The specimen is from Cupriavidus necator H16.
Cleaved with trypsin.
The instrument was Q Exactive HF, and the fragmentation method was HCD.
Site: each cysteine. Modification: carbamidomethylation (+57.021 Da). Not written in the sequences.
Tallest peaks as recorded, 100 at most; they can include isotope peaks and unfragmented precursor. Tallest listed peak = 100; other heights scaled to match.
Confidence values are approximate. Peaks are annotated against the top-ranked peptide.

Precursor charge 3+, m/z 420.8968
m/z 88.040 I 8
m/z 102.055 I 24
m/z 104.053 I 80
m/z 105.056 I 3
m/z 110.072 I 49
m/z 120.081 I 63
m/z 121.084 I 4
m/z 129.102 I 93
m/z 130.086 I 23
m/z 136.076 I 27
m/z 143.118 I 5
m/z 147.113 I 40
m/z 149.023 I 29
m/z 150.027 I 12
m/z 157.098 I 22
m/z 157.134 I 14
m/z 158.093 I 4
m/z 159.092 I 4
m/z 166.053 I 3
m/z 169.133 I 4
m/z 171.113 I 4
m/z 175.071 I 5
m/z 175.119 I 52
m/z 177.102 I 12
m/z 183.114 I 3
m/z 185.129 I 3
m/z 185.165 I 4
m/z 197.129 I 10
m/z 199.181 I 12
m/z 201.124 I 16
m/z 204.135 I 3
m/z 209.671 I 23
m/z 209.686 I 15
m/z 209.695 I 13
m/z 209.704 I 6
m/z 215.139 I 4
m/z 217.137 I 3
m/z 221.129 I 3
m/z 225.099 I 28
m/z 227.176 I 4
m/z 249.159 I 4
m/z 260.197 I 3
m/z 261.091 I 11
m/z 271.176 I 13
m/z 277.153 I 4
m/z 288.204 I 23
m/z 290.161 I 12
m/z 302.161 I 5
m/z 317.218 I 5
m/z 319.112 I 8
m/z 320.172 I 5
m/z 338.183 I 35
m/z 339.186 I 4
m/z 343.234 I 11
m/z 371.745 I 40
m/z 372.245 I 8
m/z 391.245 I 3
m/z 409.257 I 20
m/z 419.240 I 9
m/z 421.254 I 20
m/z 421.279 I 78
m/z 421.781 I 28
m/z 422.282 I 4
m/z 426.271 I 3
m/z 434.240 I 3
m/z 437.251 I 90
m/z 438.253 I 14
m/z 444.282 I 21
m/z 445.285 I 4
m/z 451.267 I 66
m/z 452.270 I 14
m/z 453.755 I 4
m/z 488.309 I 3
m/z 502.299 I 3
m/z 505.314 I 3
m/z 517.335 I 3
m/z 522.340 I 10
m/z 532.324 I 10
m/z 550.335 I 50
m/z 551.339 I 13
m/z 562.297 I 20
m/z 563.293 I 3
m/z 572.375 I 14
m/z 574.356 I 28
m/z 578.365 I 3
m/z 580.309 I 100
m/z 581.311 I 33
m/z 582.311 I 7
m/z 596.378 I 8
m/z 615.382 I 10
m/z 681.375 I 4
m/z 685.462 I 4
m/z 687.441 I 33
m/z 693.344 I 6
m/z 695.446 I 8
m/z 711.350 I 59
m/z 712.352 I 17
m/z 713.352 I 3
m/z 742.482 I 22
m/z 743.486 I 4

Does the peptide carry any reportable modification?
No modification to report.

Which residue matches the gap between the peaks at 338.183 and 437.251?
Taking the difference yields 99.068, in agreement with valine (V), residue mass 99.068.

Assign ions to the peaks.
175.119 (y1 +R), 288.204 (y2 +L), 451.267 (y3 +Y), 580.309 (y4 +E), 711.350 (y5 +M), 225.099 (b2 +HS), 338.183 (b3 +L), 437.251 (b4 +V), 550.335 (b5 +L), 681.375 (b6 +M), 158.093 (y1-NH3), 271.176 (y2-NH3), 434.240 (y3-NH3), 562.297 (y4-H2O), 693.344 (y5-H2O), 320.172 (b3-H2O), 419.240 (b4-H2O), 532.324 (b5-H2O), 409.257 (a4), 522.340 (a5), 183.114 (internal SL-H2O), 201.124 (internal SL), 249.159 (internal YL-CO), 261.091 (internal ME), 277.153 (internal YL), 102.055 (immonium E), 104.053 (immonium M), 110.072 (immonium H), 136.076 (immonium Y), 105.056 (immonium M 13C), 339.186 (b3 13C), 438.253 (b4 13C), 452.270 (y3 13C), 551.339 (b5 13C), 581.311 (y4 13C), 582.311 (y4 13C2), 712.352 (y5 13C), 713.352 (y5 13C2)

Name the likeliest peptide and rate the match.
HSLVLMEYLR (99%)

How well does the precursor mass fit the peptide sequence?
The calculated value is m/z 420.8972, and the resulting error is -0.8 ppm.

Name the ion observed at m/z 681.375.
The peak at m/z 681.375 belongs to b6, i.e. the first 6 residues (HSLVLM), charge 1+.

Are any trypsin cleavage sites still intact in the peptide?
None.

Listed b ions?
b2, b3, b4, b5 and b6.